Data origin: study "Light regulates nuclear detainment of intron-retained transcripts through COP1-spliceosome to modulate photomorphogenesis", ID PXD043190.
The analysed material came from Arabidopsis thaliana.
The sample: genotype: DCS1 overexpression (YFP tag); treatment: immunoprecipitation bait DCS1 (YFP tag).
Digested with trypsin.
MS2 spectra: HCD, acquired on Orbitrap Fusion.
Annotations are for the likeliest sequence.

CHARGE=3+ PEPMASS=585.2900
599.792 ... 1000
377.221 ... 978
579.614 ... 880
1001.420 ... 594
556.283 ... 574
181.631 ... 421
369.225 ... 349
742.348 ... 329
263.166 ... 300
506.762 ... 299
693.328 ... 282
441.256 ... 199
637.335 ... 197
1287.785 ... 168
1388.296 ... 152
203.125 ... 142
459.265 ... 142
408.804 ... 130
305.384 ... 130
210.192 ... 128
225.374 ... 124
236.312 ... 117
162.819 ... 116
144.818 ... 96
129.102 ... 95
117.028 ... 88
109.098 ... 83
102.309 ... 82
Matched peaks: y3 +PPR (369.225); y4++ +R (263.166); y6++ +VE (377.221); y9++ +SGD (506.762); y11++ +GE (599.792); b5 (441.256); b6 +N(+0.98) (556.283); b8 +GE (742.348); b11 +SGD (1001.420); b14++ +VER (693.328); y5-NH3 (637.335); precursor-NH3+++ (579.614)
Ranking:
#1 RGGVAN(+0.98)GESGDVERPPR | probable
Modified residues: deamidation on N6 | Monoisotopic mass: 1752.8503 Da | Share of listed intensity explained: 73% | Cleavages seen: 6 of 16 | Source protein: RGG repeats nuclear RNA binding protein C (RGGC, Q9LVT8) | Position in protein: 133-149 | Neutral mass: 1752.848 Da | Order taken from the database: R1-A5, G7-E8, S9-D11, V12-E13, P15-R17